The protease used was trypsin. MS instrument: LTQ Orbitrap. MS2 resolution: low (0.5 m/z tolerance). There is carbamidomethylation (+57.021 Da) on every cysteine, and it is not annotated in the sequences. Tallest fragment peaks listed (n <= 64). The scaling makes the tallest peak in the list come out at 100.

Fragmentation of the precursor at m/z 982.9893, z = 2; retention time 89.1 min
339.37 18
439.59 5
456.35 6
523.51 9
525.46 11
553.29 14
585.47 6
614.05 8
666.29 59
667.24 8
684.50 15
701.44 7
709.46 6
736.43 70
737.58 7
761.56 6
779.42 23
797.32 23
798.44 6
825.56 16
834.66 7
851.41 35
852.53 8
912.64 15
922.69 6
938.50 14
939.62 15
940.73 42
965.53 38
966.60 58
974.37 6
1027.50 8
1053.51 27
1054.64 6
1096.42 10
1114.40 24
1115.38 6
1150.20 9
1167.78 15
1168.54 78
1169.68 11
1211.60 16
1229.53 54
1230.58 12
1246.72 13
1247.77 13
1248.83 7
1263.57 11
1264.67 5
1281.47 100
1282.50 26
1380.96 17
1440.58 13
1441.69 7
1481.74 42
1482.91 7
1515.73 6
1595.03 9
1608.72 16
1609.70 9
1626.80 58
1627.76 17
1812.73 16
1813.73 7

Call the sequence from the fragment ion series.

From precursor m/z 982.9893 and charge 2+, the neutral mass comes to 1963.964 Da.

y ladder, read from the C-terminal end, beginning with water plus a proton (19.018):
y2 339.37: +320.35 = possibly C(+57.02) + C(+57.02)
y3 525.46: +186.09 = W
y5 736.43: +210.97 = perhaps N + P (order unknown)
y6 851.41: +114.98 = D
y7 938.50: +87.09 = S
y8 1053.51: +115.01 = D
y9 1168.54: +115.03 = D
y10 1281.47: +112.93 = L/I
y11 1380.96: +99.49 = V
y12 1481.74: +100.78 = T
y13 1595.03: +113.29 = L/I
What remains between the final y ion and the whole peptide (MH+)? 369.94 = an open gap

From a start of one proton (1.007), the b ions read from the N-terminal end:
b 585.47: +584.46 = an open gap
b 684.50: +99.03 = V
b 797.32: +112.82 = L/I
b 912.64: +115.32 = D
b 1027.50: +114.86 = D
b 1114.40: +86.90 = S
b 1229.53: +115.13 = D
b 1440.58: +211.05 = perhaps N + P (order unknown)
b 1626.80: +186.22 = W
b 1812.73: +185.93 = W
Remainder from the last b ion to MH+ minus water: 134.23 = an open gap

These steps get as far as (369.94 Da)LTVLDDSD(211.05 Da)WW(134.23 Da), leaving the gaps open. Any L could be I.

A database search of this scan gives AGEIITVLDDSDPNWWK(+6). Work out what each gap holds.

AGEI weighs 370.185, for the gap of 369.94.
PN weighs 211.096, for the gap of 211.05.
K(+6) weighs 134.115, for the gap of 134.23.
Its calculated mass is 1963.962 Da, and the precursor gives 1963.964.

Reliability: 99%
Explained peaks: 339.37 = y2 | 525.46 = y3 | 736.43 = y5 | 851.41 = y6 | 938.50 = y7 | 1053.51 = y8 | 1168.54 = y9 | 1281.47 = y10 | 1380.96 = y11 | 1481.74 = y12 | 1595.03 = y13 | 585.47 = b6 | 684.50 = b7 | 797.32 = b8 | 912.64 = b9 | 1027.50 = b10 | 1114.40 = b11 | 1229.53 = b12 | 1440.58 = b14 | 1626.80 = b15 | 1812.73 = b16 | 1263.57 = y10-H2O | 666.29 = b7-H2O | 779.42 = b8-H2O | 1096.42 = b11-H2O | 1211.60 = b12-H2O | 1608.72 = b15-H2O | 456.35 = a5 | 667.24 = b7-H2O 13C | 737.58 = y5 13C | 798.44 = b8 13C | 852.53 = y6 13C | 1054.64 = y8 13C | 1115.38 = b11 13C | 1169.68 = y9 13C | 1230.58 = b12 13C | 1282.50 = y10 13C | 1441.69 = b14 13C | 1482.91 = y12 13C | 1609.70 = b15-H2O 13C | 1627.76 = b15 13C | 1813.73 = b16 13C